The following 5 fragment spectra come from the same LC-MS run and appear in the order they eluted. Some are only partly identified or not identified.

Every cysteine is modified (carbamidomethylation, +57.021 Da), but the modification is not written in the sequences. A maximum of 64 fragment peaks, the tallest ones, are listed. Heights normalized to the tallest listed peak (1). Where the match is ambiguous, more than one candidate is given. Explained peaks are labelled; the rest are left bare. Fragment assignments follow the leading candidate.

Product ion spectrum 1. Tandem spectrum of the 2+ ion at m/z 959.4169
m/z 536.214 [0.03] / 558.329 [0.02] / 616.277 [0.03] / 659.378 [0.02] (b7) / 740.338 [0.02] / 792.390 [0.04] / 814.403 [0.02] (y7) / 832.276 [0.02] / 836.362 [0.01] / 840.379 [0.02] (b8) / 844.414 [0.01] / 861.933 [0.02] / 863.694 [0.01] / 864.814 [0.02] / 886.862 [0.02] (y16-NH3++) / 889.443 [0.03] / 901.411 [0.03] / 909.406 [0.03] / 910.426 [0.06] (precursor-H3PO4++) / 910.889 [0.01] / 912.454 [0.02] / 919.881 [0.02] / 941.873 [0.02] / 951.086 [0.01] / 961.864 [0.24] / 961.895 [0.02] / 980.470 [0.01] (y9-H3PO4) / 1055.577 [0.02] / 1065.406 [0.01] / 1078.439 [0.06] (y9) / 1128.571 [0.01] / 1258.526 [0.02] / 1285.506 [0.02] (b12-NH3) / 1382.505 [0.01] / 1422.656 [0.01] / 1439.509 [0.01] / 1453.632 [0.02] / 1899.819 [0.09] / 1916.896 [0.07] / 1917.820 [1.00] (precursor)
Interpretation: KGSLSSVT[Phospho]PS[Phospho]PTPENEK (confidence 0.40); or KGSLSSVT[Phospho]PSPT[Phospho]PENEK (confidence 0.05)
The site of the modification is ambiguous.
Observed mass: 1916.819 Da

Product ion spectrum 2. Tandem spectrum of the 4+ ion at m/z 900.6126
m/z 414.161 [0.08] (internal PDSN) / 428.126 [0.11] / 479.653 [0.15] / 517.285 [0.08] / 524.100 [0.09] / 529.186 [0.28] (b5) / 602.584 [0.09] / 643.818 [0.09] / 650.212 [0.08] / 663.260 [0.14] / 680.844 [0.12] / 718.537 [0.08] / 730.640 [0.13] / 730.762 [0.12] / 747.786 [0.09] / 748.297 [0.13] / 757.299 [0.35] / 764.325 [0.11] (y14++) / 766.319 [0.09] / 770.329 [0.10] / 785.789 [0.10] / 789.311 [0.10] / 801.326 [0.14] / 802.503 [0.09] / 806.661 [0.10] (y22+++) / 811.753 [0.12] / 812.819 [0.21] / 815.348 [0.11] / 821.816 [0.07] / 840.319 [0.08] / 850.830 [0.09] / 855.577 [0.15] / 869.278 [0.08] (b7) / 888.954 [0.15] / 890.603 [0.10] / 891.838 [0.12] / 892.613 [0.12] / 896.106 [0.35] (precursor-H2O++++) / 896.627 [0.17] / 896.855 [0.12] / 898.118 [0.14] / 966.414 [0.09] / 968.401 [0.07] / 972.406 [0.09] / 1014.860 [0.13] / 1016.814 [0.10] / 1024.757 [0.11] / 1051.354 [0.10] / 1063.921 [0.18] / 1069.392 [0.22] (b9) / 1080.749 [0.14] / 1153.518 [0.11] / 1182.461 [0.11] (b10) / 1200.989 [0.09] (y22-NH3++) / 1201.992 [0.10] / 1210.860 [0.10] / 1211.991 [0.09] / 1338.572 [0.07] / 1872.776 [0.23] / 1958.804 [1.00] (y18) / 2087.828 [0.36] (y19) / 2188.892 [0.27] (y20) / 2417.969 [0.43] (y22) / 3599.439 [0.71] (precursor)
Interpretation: DPDSNPY[Phospho]SLLDNTESDQTADTDASESHHSTNR (confidence 0.80); or DPDSNPYS[Phospho]LLDNTESDQTADTDASESHHSTNR (confidence 0.05)
The site of the modification is ambiguous.
Observed mass: 3598.421 Da

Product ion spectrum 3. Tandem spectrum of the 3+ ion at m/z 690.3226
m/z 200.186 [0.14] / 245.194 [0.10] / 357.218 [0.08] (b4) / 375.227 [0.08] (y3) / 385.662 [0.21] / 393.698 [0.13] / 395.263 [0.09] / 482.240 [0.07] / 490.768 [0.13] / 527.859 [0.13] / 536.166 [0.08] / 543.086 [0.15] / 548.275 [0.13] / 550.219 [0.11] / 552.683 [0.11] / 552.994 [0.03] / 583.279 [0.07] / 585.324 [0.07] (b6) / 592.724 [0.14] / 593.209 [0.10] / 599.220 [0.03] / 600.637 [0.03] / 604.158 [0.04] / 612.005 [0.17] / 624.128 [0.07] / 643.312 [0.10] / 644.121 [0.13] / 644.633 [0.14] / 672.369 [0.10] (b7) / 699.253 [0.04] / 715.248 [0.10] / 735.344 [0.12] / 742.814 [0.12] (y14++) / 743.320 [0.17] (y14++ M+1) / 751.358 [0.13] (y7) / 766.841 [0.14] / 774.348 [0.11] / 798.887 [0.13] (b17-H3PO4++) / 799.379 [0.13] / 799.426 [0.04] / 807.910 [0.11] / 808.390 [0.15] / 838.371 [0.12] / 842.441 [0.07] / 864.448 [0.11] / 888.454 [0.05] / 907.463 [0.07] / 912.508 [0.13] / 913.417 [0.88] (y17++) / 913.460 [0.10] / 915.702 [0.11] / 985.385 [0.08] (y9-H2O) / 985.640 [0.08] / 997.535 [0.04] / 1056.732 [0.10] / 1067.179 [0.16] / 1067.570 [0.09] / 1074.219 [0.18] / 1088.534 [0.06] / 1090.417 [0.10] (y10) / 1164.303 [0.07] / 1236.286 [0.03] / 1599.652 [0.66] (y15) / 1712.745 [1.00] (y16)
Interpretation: GSVILDSGHLST[Phospho]ASSSDDLK (confidence 0.25); or GSVILDSGHLSTAS[Phospho]SSDDLK (confidence 0.25); or GSVILDSGHLSTASS[Phospho]SDDLK (confidence 0.15); or GSVILDSGHLS[Phospho]TASSSDDLK (confidence 0.15)
The site of the modification is ambiguous.
Observed mass: 2067.946 Da

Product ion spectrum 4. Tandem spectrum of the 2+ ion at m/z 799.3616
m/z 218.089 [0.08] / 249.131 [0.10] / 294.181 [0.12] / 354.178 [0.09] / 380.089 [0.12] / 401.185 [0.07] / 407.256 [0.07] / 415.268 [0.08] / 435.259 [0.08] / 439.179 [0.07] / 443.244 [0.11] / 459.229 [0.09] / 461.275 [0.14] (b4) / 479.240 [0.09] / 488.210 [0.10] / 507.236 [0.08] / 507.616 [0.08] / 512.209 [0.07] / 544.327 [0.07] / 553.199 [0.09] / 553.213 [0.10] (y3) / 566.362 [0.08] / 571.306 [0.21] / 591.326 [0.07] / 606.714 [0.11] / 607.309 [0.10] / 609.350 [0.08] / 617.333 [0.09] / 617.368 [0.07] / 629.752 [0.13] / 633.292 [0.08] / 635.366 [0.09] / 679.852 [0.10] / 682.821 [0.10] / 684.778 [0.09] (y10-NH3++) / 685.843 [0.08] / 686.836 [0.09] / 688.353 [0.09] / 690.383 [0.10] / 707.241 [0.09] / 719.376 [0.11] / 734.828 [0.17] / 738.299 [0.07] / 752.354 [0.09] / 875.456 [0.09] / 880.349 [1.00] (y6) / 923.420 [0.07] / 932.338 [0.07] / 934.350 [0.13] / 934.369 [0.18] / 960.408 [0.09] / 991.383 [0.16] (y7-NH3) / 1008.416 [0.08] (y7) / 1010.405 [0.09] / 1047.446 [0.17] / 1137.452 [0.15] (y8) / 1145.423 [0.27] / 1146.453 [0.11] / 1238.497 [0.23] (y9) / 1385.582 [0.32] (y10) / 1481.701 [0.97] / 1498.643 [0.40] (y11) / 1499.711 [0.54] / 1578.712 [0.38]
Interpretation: VLFTEQPETY[Phospho]YK (confidence 0.55); or VLFTEQPETYY[Phospho]K (confidence 0.45)
The site of the modification is ambiguous.
Observed mass: 1596.709 Da

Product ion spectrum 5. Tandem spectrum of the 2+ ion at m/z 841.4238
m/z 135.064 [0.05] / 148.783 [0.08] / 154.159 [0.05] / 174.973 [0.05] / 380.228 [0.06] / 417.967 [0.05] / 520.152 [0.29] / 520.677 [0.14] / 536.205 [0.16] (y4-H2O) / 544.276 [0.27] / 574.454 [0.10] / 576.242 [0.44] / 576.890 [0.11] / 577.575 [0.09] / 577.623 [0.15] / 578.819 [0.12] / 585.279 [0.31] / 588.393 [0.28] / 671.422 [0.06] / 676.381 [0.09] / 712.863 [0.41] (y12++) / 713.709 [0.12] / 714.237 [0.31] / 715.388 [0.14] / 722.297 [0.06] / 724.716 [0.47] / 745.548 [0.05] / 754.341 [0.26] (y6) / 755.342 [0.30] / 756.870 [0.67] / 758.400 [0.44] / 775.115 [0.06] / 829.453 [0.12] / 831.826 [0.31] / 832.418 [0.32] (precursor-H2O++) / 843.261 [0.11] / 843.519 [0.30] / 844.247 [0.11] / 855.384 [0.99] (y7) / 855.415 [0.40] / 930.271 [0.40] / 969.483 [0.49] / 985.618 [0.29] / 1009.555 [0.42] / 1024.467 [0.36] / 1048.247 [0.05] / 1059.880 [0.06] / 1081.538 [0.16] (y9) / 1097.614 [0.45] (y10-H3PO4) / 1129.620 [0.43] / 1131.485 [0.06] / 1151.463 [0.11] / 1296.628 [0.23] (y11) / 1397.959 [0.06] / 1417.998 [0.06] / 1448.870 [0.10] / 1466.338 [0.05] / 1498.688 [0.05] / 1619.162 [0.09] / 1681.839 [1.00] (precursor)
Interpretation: GISQTNLITTVT[Phospho]PEK (confidence 0.85); or GISQTNLITT[Phospho]VTPEK (confidence 0.05)
The site of the modification is ambiguous.
Explained intensity: 29%
Observed mass: 1680.833 Da
Order taken from the database: G1-S3, T5-N6, T10-K15

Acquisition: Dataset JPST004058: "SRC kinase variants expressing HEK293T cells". The sample under study is from Homo sapiens. Sample details: strain: HEK293T; material: cell lysate; extract: TiO2 phosphopeptide enrichment. Digestion: trypsin.